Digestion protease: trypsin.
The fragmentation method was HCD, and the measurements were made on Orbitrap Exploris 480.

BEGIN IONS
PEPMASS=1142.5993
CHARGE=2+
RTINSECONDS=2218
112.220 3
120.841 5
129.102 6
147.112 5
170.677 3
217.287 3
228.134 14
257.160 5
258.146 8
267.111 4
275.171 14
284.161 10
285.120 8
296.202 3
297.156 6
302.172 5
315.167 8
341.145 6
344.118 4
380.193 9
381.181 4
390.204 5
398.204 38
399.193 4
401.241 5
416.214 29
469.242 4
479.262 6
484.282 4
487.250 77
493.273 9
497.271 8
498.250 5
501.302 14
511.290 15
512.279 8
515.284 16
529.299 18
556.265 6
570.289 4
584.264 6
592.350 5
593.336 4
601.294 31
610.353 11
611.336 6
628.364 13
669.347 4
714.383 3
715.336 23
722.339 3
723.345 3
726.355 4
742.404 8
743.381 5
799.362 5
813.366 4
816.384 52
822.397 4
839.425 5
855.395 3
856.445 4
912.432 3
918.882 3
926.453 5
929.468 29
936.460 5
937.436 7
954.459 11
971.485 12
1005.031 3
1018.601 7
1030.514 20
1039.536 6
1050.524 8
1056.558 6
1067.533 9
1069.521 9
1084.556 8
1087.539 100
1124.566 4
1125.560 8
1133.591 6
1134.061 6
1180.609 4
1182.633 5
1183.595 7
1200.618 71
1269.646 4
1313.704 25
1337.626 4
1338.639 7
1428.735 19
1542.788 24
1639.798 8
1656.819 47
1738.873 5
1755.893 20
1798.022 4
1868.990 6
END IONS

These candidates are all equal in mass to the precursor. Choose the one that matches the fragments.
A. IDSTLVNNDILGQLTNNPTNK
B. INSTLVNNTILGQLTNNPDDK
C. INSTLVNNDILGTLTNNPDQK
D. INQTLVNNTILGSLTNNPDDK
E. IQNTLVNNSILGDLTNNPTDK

Option: C; peptide: INSTLVNNDILGTLTNNPDQK. The counts of b and y ions that match are 3 for A, 13 for B, 26 for C, 2 for D and 1 for E.

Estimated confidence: 0.99
Fragment ions:
1087.539  y10
487.250  y4
1200.618  y11
816.384  y7
1656.819  y15
398.204  b4-H2O
601.294  y5
416.214  b4
929.468  y8
1313.704  y12
1542.788  y14
715.336  y6
1030.514  y9
1755.893  y16
1428.735  y13
529.299  b5
511.290  b5-H2O
228.134  b2
275.171  y2
501.302  a5
628.364  b6
971.485  b9
610.353  b6-H2O
954.459  b9-NH3
284.161  internal STL-H2O
1067.533  b10-NH3
1069.521  y10-H2O
1639.798  y15-NH3
315.167  b3
742.404  b7
512.279  b5-NH3
1084.556  b10
258.146  y2-NH3
1183.595  y11-NH3
611.336  b6-NH3
584.264  y5-NH3
297.156  b3-H2O
1133.591  prec-H2O(2+)
1868.990  y17
341.145  internal PDQ
129.102  y1-H2O
401.241  internal STLV
147.112  y1
839.425  b8-NH3
302.172  internal STL
1738.873  y16-NH3
799.362  y7-NH3
390.204  y3
257.160  y2-H2O
469.242  y4-H2O
856.445  b8
1180.609  b11-NH3
399.193  b4-NH3
344.118  internal NND
912.432  y8-NH3